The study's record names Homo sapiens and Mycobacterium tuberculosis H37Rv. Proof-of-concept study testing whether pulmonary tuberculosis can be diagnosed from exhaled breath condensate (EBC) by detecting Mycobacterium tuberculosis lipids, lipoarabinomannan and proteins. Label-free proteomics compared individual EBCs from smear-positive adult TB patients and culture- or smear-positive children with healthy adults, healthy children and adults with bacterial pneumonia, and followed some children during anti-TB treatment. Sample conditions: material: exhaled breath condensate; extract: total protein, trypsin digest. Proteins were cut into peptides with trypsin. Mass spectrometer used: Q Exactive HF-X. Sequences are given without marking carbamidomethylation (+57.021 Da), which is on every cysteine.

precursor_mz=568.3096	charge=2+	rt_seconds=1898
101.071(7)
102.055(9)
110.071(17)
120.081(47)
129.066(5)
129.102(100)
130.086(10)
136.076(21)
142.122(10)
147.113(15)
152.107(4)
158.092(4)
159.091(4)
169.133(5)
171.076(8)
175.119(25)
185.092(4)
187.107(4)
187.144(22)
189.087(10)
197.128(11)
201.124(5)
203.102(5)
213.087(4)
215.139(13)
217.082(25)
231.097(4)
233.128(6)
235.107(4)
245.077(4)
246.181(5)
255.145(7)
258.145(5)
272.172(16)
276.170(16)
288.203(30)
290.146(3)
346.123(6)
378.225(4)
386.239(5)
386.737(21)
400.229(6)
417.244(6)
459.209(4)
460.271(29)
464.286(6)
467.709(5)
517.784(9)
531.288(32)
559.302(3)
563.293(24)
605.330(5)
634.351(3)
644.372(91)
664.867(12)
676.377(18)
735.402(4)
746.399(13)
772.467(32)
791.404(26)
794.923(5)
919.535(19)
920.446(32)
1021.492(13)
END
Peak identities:
y1 +R: 175.119
y2 +L: 288.203
y3 +E: 417.244
y4 +N: 531.288
y5 +L: 644.372
y6 +K: 772.467
y6++: 386.737
y7 +F: 919.535
y7++: 460.271
y8++ +D: 517.784
b2 +TD: 217.082
b5 +FKL: 605.330
y1-NH3: 158.092
y6-NH3++: 378.225
a2: 189.087
prec-H2O++: 559.302
int FK: 276.170
imm E: 102.055
imm F: 120.081
Best match: TDFKLNELR, probability 0.99
PTMs: none
Cleavages seen: 8 of 8
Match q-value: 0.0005
From protein: Serotransferrin (TF, Q29443)
Position in protein: 123-131
Precursor neutral mass: 1134.605 Da
Cleavage: one end was not made by the enzyme
Order not fixed by the main ion series: none